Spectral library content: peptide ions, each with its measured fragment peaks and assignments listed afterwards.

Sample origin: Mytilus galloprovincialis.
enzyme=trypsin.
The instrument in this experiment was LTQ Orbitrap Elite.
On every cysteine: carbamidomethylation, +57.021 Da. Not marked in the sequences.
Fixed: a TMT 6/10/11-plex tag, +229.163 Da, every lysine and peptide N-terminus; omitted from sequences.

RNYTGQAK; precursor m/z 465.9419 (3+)
1395.8097[0.242] p+
1240.6881[0.091]
1238.6865[0.335]
1085.5796[0.092]
1038.5442[0.151]
992.5494[0.104]
949.5049[0.166] b6+
921.5116[0.302] a6+
838.4720[0.098]
821.4463[0.219] b5+
804.4227[0.140] b5-NH3+
747.3997[0.130] b4-NH3+
736.4230[0.187]
646.3506[0.230] b3-NH3+
632.3926[0.286] y4+
618.3560[0.193]
615.3654[0.126] y4-NH3+
558.3450[0.124] y3-NH3+
483.2876[0.531] b2-NH3+
473.3284[0.117]
455.2922[0.120]
447.3130[0.467] y2+
444.5776[0.100]
444.5124[0.405]
444.2888[0.269]
376.2759[0.427] y1+
344.2494[0.106]
318.1949[0.100]
261.2682[0.709]
259.2744[0.663]
259.2617[0.625]
257.2549[0.726]
255.2609[0.754]
255.2479[1.000]
253.2539[0.875]
251.2477[0.862]
236.6633[0.130]
230.1703[0.502] intact tag
136.0755[0.456] imm(Y)
110.0713[0.114]
Confidence: very strong, 99%